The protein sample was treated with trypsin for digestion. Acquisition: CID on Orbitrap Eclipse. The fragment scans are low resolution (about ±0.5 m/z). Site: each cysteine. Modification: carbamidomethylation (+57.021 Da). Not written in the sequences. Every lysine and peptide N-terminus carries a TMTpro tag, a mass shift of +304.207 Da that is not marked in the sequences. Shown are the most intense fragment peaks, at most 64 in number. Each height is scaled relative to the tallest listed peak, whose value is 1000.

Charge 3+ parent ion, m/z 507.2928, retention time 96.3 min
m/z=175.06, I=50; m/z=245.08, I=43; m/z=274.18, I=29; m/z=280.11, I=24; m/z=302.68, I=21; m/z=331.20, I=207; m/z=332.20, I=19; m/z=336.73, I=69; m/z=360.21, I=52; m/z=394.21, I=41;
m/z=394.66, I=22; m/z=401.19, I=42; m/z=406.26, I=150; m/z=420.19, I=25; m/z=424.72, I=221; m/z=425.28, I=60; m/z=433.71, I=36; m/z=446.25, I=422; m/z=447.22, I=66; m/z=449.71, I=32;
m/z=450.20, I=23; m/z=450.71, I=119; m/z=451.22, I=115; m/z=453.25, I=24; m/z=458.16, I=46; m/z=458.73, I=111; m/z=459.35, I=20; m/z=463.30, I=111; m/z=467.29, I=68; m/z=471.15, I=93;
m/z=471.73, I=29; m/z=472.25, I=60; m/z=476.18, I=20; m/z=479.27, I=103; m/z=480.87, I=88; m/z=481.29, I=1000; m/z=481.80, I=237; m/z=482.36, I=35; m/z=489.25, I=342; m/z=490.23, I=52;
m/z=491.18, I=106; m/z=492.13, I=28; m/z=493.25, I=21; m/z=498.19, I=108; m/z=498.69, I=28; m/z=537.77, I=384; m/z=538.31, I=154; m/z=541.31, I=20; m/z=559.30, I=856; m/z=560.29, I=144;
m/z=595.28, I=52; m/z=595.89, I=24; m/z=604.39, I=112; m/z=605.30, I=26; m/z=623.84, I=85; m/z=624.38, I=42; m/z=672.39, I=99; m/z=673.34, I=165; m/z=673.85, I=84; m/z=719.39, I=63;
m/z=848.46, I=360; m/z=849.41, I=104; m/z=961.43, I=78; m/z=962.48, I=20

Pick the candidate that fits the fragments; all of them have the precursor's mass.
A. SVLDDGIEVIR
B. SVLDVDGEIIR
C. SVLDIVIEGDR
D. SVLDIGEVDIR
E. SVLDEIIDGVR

Pick E, SVLDEIIDGVR. Matched fragment ions of the b and y series: 6 for A, 6 for B, 7 for C, 6 for D and 15 for E.

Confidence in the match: confident, 99%
Marked peaks:
- y1, 175.06
- y2, 274.18
- y5++, 280.11
- y3, 331.20
- y6++, 336.73
- y7++, 401.19
- b5++, 424.72
- y4, 446.25
- y4 13C, 447.22
- y8++, 458.73
- a2, 463.30
- b6++, 481.29
- b2, 491.18
- b2 13C, 492.13
- b7++, 537.77
- y5-H2O, 541.31
- y5, 559.30
- y5 13C, 560.29
- b8++, 595.28
- b3, 604.39
- b3 13C, 605.30
- b9++, 623.84
- y6, 672.39
- b10++, 673.34
- b4, 719.39
- b5, 848.46
- b5 13C, 849.41